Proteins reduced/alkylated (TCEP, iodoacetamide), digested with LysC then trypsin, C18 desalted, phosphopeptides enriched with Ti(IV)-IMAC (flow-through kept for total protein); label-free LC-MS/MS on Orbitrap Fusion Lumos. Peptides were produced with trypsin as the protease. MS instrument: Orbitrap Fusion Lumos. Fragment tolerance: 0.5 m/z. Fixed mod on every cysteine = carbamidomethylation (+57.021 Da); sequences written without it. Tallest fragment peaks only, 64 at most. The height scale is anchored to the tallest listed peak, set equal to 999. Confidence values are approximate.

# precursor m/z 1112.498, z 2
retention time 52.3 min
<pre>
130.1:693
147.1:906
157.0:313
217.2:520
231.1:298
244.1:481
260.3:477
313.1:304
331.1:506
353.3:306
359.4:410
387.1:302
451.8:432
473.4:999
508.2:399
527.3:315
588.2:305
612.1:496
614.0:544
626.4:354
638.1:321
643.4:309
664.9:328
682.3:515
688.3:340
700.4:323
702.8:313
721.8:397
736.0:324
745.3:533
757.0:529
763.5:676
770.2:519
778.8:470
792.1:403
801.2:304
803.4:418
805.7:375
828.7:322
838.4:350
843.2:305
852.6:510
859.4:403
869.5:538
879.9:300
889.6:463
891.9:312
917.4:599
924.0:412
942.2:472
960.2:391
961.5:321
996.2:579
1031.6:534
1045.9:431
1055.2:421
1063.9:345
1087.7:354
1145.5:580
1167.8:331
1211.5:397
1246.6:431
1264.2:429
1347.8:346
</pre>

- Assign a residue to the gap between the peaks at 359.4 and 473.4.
  A difference of 114.0 is observed; it matches asparagine (N), residue mass 114.0.

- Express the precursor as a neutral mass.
  Using (m/z − 1.00728) × 2, the mass is 2222.981 Da.

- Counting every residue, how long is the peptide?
  Length: 21 residues.

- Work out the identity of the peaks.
  m/z 260.3: y2 +IK
m/z 359.4: y3 +V
m/z 473.4: y4 +N
m/z 803.4: y7 +NTD
m/z 1031.6: y9 +NN
m/z 1145.5: y10 +N
m/z 1246.6: y11 +T
m/z 1347.8: y12 +T
m/z 763.5: b8
m/z 745.3: b8-H2O
m/z 859.4: b9-H2O
m/z 147.1: y1 or a2
m/z 917.4: y8 or y17++

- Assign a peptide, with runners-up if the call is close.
  1. SSSENSGNNTTNNNNTDNVIK [very strong]

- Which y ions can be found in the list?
  y2, y3, y4, y7, y9, y10, y11 and y12.